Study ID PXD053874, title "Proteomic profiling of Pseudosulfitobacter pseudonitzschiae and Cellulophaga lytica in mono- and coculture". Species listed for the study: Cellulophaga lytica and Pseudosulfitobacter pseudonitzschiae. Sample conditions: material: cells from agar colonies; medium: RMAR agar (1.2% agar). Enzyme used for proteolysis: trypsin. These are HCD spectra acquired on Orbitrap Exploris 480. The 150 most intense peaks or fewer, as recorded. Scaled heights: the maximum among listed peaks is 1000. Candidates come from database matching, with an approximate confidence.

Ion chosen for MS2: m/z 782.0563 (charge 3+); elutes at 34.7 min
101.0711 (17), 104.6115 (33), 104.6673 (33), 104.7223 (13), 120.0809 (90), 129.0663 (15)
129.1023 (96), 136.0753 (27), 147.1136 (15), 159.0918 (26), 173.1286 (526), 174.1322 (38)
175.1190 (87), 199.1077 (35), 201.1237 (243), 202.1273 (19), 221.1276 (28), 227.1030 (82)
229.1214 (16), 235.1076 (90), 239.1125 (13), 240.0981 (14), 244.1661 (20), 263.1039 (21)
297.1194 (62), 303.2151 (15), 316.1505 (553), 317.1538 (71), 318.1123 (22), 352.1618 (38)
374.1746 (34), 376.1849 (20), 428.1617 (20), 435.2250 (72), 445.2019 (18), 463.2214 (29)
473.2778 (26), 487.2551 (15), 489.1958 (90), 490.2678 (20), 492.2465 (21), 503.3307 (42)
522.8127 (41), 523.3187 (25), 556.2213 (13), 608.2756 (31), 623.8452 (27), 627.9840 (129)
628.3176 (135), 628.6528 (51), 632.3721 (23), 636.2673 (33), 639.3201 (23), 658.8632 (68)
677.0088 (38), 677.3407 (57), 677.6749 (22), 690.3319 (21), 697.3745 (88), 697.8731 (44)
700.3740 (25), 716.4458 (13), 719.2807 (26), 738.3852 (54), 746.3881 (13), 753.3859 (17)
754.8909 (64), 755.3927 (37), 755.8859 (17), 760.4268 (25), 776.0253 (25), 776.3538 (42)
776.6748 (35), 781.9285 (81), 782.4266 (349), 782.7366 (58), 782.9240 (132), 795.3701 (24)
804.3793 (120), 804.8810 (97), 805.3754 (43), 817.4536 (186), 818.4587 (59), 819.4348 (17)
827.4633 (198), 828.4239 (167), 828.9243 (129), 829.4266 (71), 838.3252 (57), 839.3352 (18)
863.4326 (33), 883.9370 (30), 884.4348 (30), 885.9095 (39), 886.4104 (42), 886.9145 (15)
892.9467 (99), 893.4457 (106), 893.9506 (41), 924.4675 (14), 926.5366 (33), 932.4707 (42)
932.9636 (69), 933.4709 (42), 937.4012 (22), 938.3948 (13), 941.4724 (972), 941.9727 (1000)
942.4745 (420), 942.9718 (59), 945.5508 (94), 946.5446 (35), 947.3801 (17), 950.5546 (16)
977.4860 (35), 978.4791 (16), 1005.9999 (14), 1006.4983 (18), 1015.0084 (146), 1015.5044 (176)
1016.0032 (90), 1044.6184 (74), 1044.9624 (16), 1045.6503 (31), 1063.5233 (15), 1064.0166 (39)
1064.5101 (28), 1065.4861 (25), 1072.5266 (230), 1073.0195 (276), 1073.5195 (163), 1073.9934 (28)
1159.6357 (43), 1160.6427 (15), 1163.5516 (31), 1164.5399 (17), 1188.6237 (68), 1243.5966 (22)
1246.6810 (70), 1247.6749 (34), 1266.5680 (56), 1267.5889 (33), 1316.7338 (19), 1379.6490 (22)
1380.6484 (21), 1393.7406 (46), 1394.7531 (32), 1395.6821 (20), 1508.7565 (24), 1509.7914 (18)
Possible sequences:
* SLDFPEFDFSDVKGQESIKR, 0.99
Calculated mass: 2343.1383 Da
Error: +3.7 ppm
Explained intensity: 71%
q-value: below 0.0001
From protein: Mg chelatase, subunit ChlI (Celly_3015, F0RCV0)
Location: 186-205
Protein's organism: Cellulophaga lytica
Neutral mass: 2343.147 Da
Ion assignments:
- y1, 175.1190
- y2, 303.2151
- y4, 503.3307
- y5, 632.3721
- y6, 760.4268
- y7, 817.4536
- y8, 945.5508
- y8²⁺, 473.2778
- y9, 1044.6184
- y9²⁺, 522.8127
- y10, 1159.6357
- y11, 1246.6810
- y11²⁺, 623.8452
- y12, 1393.7406
- y12²⁺, 697.3745
- y13, 1508.7565
- y13²⁺, 754.8909
- y14²⁺, 828.4239
- y15²⁺, 892.9467
- y16²⁺, 941.4724
- y17²⁺, 1015.0084
- y17³⁺, 677.0088
- y18²⁺, 1072.5266
- b2, 201.1237
- b3, 316.1505
- b4, 463.2214
- y15-H2O²⁺, 883.9370
- y16-H2O²⁺, 932.4707
- y16-NH3²⁺, 932.9636
- y17-H2O²⁺, 1005.9999
- y18-H2O²⁺, 1063.5233
- y18-NH3²⁺, 1064.0166
- a2, 173.1286
- a4, 435.2250
- int PE-CO, 199.1077
- int PE, 227.1030
- int FS, 235.1076
- int DF, 263.1039
- int FPE, 374.1746
- int LDF, 376.1849
- int DFPE, 489.1958
- int PEFDF, 636.2673
- imm. Q, 101.0711
- imm. F, 120.0809
- a2 iso1, 174.1322
- b2 iso1, 202.1273
- b3 iso1, 317.1538
- y9²⁺ iso1, 523.3187
- y17³⁺ iso1, 677.3407
- y17³⁺ iso2, 677.6749
- y12²⁺ iso1, 697.8731
- y13²⁺ iso1, 755.3927
- y7 iso1, 818.4587
- y14²⁺ iso1, 828.9243
- y14²⁺ iso2, 829.4266
- y15-H2O²⁺ iso1, 884.4348
- y15²⁺ iso1, 893.4457
- y15²⁺ iso2, 893.9506
- y16-NH3²⁺ iso1, 933.4709
- y16²⁺ iso1, 941.9727
- y16²⁺ iso2, 942.4745
- y16²⁺ iso3, 942.9718
- y17-H2O²⁺ iso1, 1006.4983
- y17²⁺ iso1, 1015.5044
- y17²⁺ iso2, 1016.0032
- y18-NH3²⁺ iso1, 1064.5101
- y18²⁺ iso1, 1073.0195
- y18²⁺ iso2, 1073.5195
- y10 iso1, 1160.6427
- y11 iso1, 1247.6749
- y12 iso1, 1394.7531